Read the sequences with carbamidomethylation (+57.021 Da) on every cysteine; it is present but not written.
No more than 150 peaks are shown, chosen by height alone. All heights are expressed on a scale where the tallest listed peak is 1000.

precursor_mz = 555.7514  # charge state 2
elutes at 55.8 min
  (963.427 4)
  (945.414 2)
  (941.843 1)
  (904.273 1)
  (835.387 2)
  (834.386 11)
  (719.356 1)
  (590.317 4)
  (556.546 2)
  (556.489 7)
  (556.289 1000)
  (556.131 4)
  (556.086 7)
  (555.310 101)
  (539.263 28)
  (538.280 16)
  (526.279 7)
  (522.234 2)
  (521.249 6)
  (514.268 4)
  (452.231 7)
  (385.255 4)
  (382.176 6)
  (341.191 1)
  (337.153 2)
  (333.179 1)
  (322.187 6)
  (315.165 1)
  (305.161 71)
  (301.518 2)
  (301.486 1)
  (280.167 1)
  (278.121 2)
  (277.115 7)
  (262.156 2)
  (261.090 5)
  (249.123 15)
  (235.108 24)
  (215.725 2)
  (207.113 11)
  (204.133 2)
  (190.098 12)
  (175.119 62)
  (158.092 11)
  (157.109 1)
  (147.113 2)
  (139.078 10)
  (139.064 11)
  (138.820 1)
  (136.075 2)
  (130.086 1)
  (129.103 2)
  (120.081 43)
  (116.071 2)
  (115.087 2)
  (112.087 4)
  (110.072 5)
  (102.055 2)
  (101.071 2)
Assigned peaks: imm(F) at 120.08, a_2 at 249.12, y_8 at 834.39, b_2 at 277.12, y_6 at 590.32, y_9 at 963.43, y_1-H2O at 129.10, y_1 at 147.11, imm(E) at 102.06, b_2 isotope at 278.12, y_9-H2O at 945.41, y_8 isotope at 835.39, y_2 at 204.13, y_3-H2O at 315.17, y_1-NH3 at 130.09, y_7 at 719.36, y_3 at 333.18
Matches:
* FEDEGSLEGK, 0.99
PTMs: none
Theoretical neutral mass: 1109.4877 Da
Precursor mass error: +0.5 ppm
Share of listed intensity explained: 7%
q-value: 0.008
From protein: U3 small nucleolar RNA-associated protein 18 homolog (UTP18, A0A8V1AGS5)
Species: Gallus gallus
Measured neutral mass: 1109.488 Da
Order not shown by the fragments: G5-L7

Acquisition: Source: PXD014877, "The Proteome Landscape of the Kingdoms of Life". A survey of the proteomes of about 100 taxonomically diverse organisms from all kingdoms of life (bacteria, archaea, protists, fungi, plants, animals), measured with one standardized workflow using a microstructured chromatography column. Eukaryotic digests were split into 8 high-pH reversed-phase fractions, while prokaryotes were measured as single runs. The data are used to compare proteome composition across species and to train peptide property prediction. Sample details: organism: Gallus gallus; fraction: high-pH fraction 7. For digestion, trypsin was used. Instrument used: Q Exactive. Fragmentation used: HCD.